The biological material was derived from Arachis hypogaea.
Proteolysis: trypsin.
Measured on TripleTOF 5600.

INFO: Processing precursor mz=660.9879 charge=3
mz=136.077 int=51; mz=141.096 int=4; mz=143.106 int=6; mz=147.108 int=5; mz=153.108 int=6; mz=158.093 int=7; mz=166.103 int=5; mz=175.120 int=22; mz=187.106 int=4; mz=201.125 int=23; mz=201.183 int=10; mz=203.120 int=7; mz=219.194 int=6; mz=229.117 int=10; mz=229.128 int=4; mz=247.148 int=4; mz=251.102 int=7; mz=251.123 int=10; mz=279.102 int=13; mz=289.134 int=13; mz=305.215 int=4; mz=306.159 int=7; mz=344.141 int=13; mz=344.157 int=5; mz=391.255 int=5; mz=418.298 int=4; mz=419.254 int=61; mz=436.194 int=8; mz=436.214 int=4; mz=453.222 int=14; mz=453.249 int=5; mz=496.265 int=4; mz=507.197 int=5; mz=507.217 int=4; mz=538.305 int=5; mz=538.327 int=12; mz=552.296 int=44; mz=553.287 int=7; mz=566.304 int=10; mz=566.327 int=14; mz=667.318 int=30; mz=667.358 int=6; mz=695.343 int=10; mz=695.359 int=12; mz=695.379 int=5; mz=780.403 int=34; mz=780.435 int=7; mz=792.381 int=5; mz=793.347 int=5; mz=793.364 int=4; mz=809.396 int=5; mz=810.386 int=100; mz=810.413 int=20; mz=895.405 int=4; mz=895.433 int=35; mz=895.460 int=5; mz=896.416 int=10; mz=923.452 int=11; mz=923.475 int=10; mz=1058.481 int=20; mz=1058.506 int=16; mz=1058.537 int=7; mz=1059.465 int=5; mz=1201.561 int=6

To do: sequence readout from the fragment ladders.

Precursor (3+) at m/z 660.9879: neutral mass 1979.942 Da.

y ions: C-terminus first, starting mass water plus a proton (19.018):
y1 175.120: +156.102 = R
y2 306.159: +131.039 = M
y3 453.222: +147.063 = F
y4 552.296: +99.074 = V
y5 667.318: +115.022 = D
y6 780.403: +113.085 = L/I
y7 895.433: +115.030 = D
y8 1058.506: +163.073 = Y
Beyond the last y ion, up to the whole peptide (MH+): 922.44 = a stretch that the mass alone does not identify

From the N-terminus, the b series, with one proton (1.007) as its origin:
b1 419.254: +418.247 = N with the terminal +304.21
b2 566.327: +147.073 = F
b3 695.359: +129.032 = E
b4 810.386: +115.027 = D
b5 923.475: +113.089 = L/I
b7 1201.561: +278.086 = possibly D + Y, or M + M(+15.99) (order not shown)

The spectrum matches (itraq8)-NFEDIYDLDVFMR, whose calculated mass is 1979.961 Da. The ladders do not distinguish L from I.

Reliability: almost certain
Annotation: immonium Y at 136.077, y1-NH3 at 158.093, y1 at 175.120, internal-DI at 229.117, y2-NH3 at 289.134, y2 at 306.159, internal-DLD at 344.141, a1 at 391.255, b1 at 419.254, y3-NH3 at 436.194, y3 at 453.222, a2 at 538.327, y4 at 552.296, b2 at 566.327, y5 at 667.318, b3 at 695.359, y6 at 780.403, b4-H2O at 792.381, b4-NH3 at 793.364, b4 at 810.386, y7 at 895.433, b5 at 923.475, y8 at 1058.506, b7 at 1201.561